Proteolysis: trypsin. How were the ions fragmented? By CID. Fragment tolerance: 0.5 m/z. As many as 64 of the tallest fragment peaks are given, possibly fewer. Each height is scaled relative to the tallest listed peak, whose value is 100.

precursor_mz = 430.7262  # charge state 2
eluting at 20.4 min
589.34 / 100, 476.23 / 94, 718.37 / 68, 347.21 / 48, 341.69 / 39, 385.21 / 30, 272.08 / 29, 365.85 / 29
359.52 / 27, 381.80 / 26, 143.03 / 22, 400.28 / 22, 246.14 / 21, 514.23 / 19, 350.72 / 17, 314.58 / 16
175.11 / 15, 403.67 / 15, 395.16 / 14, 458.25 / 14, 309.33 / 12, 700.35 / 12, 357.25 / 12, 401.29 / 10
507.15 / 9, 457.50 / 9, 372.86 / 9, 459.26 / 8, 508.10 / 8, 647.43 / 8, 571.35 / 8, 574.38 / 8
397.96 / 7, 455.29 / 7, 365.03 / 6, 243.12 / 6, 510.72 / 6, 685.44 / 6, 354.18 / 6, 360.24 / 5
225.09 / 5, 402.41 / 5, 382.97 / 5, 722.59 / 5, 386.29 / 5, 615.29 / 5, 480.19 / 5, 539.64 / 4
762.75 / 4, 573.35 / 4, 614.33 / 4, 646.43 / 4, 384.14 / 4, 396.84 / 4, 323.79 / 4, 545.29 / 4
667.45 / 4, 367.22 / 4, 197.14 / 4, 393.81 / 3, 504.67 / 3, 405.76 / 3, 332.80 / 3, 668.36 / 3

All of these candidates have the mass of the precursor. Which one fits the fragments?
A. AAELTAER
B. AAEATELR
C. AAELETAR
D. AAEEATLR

Answer: C

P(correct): 99%
What each peak is:
| m/z | ion |
|---|---|
| 143.03 | b2 |
| 175.11 | y1 |
| 246.14 | y2 |
| 272.08 | b3 |
| 347.21 | y3 |
| 357.25 | a4 |
| 367.22 | b4-H2O |
| 385.21 | b4 |
| 386.29 | b4 isotope |
| 395.16 | y7++ |
| 458.25 | y4-H2O |
| 476.23 | y4 |
| 514.23 | b5 |
| 571.35 | y5-H2O |
| 589.34 | y5 |
| 615.29 | b6 |
| 700.35 | y6-H2O |
| 718.37 | y6 |